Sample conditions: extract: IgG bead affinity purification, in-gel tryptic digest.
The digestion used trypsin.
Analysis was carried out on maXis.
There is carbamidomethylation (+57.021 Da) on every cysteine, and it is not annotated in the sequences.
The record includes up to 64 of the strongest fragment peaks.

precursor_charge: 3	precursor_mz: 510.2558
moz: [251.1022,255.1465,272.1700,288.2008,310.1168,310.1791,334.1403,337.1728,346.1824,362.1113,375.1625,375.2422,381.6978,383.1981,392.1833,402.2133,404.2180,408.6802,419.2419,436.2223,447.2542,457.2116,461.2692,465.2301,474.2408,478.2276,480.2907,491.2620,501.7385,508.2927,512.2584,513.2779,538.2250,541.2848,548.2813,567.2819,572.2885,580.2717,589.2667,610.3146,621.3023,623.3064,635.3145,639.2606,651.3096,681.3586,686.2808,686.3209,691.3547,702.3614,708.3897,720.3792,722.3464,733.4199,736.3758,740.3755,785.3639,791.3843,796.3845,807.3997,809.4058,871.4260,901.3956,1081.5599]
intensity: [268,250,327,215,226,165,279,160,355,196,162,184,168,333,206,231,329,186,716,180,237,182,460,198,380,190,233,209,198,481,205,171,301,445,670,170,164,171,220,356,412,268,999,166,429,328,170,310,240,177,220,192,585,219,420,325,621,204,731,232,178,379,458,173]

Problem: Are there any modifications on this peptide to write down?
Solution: No modifications to list.

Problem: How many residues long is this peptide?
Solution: The peptide is 15 residues long.

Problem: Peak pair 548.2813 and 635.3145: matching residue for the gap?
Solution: Difference 87.0332, in line with serine (S) (residue mass 87.0320).

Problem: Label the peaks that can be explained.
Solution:
255.1465  y2-NH3
272.1700  y2
402.2133  y3-NH3
419.2419  y3
480.2907  a5
508.2927  b5
548.2813  y4
635.3145  y5
722.3464  y6
736.3758  b8
807.3997  b9

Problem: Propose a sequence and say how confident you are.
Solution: SGLLHGGNASSEFPR
Probability: 99%